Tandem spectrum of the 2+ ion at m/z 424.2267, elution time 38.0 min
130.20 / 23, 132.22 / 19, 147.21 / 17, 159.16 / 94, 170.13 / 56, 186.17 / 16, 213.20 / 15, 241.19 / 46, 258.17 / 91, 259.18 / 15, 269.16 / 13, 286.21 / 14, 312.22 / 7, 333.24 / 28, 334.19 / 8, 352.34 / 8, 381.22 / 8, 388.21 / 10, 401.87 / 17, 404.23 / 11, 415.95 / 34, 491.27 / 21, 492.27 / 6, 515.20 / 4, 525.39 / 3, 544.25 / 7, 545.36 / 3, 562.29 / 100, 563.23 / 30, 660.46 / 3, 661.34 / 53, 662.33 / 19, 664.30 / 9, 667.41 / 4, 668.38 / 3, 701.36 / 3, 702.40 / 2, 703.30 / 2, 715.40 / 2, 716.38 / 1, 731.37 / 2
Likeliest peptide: WVASAWK (prob. 99%)
PTMs: none; Theoretical neutral mass: 846.4388 Da; Precursor mass error: +0.0 ppm; Matched intensity: 50%; Backbone bonds with an ion: 6 of 6; Precursor neutral mass: 846.439 Da; Residues the ladder does not order: none
Matched peaks: y1 (147.21), a2 (258.17), b2-NH3 (269.16), b2 (286.21), y2 (333.24), y3 (404.23), y4 (491.27), y4 M+1 (492.27), b5 (515.20), y5-H2O (544.25), y5 (562.29), y5 M+1 (563.23), y6 (661.34), y6 M+1 (662.33), b6 (701.36)

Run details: Species sampled: Mus musculus. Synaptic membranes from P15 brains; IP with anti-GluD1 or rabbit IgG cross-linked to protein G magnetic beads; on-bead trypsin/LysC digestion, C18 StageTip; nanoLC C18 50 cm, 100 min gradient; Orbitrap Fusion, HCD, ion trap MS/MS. Sample details: strain: Swiss; material: brain synaptic membrane fraction; time: postnatal day 15; extract: immunoprecipitation, on-bead tryptic digest. The proteins underwent trypsin digestion. Instrument and fragmentation method: Orbitrap Fusion Lumos, HCD. The fragment scans are low resolution (about ±0.5 m/z).